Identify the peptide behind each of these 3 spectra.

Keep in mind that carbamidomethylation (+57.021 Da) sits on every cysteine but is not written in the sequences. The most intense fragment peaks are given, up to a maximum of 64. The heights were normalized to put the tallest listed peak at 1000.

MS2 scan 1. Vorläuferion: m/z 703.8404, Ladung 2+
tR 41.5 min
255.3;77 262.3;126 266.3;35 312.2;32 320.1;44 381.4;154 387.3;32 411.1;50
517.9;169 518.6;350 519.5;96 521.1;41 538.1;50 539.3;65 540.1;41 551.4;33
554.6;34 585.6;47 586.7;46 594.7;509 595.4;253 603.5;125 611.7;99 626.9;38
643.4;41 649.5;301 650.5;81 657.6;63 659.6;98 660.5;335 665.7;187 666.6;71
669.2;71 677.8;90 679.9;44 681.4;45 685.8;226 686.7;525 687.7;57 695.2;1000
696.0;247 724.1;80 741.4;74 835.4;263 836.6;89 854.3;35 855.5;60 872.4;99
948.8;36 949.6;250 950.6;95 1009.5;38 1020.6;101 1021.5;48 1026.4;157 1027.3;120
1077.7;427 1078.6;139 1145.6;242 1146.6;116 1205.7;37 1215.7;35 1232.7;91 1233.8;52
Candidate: SNQGANWMHLSR(+6)
Confidence: 99%
Other contenders: nothing close
Share of listed intensity explained: 49%; Source protein: Serine/threonine-protein kinase RIO2 (RIO2, P40160); Residues: 145-156
Interpreted peaks:
mz,ion
381.4,y3
518.6,y4
649.5,y5
835.4,y6
949.6,y7
1020.6,y8
1077.7,y9
539.3,y9++
1205.7,y10
603.5,y10++
660.5,y11++
387.3,b4
312.2,b3-H2O
741.4,b7-NH3
872.4,b8-NH3
1009.5,b9-NH3
695.2,p-H2O++
519.5,y4 13C
650.5,y5 13C
836.6,y6 13C
950.6,y7 13C
1021.5,y8 13C
1078.6,y9 13C

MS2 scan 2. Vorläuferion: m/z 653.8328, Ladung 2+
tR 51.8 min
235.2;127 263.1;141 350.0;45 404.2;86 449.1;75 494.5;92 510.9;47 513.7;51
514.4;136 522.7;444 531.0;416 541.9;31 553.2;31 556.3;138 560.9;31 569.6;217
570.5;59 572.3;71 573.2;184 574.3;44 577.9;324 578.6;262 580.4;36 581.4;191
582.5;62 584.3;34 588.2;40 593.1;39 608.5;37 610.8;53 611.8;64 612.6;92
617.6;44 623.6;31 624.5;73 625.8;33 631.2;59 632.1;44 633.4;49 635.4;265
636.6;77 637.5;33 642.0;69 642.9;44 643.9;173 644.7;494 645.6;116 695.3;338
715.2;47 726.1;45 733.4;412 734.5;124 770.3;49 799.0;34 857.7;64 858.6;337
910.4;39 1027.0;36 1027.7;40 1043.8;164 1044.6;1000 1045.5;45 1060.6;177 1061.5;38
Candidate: YVWYNSGGNLK(+6)
Confidence: 99%
Other contenders: nothing close
Share of listed intensity explained: 41%; Source protein: Transcription initiation factor IIE subunit beta (TFA2, P36145); Residues: 243-253
Interpreted peaks:
mz,ion
494.5,y5
581.4,y6
695.3,y7
858.6,y8
1044.6,y9
522.7,y9++
263.1,b2
612.6,b4
910.4,b8-NH3
235.2,a2
584.3,a4
644.7,p-H2O++
582.5,y6 13C
1045.5,y9 13C

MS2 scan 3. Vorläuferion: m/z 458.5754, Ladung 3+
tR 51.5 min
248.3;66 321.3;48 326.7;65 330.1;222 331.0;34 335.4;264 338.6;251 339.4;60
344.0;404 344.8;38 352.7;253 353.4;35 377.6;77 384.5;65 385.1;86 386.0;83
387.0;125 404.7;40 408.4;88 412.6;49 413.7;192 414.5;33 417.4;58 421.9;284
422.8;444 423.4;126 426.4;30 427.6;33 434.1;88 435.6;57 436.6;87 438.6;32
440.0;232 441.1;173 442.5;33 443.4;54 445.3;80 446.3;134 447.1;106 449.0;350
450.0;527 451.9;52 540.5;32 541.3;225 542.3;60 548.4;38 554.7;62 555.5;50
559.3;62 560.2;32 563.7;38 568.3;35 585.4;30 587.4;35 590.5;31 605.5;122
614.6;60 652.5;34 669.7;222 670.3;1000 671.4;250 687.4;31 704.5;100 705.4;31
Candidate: LK(+6)GENGVEDCLK(+6)
Confidence: 99%
Other contenders: nothing close
Share of listed intensity explained: 35%; Source protein: Isoleucine--tRNA ligase, cytoplasmic (ILS1, P09436); Residues: 742-753
Interpreted peaks:
mz,ion
426.4,y3
541.3,y4
670.3,y5
385.1,y6++
413.7,y7++
548.4,b5
605.5,b6
704.5,b7
352.7,b7++
344.0,b7-H2O++
408.4,b8-H2O++ or y3-H2O
542.3,y4 13C
671.4,y5 13C
705.4,b7 13C

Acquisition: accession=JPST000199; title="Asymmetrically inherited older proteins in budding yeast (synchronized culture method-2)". In terms of species, the sample is from Saccharomyces cerevisiae. The study seeks yeast proteins whose older copies are preferentially retained by mother cells at division, which may contribute to replicative aging. Virgin G1 cells were grown through one synchronized cycle while newly synthesized proteins were labelled with stable-isotope amino acids; mother and daughter cells were then separated and their proteomes analysed in three datasets, each fractionated. Protease for the digest: trypsin. Data acquired on LTQ Orbitrap. The fragment scans are low resolution (about ±0.5 m/z).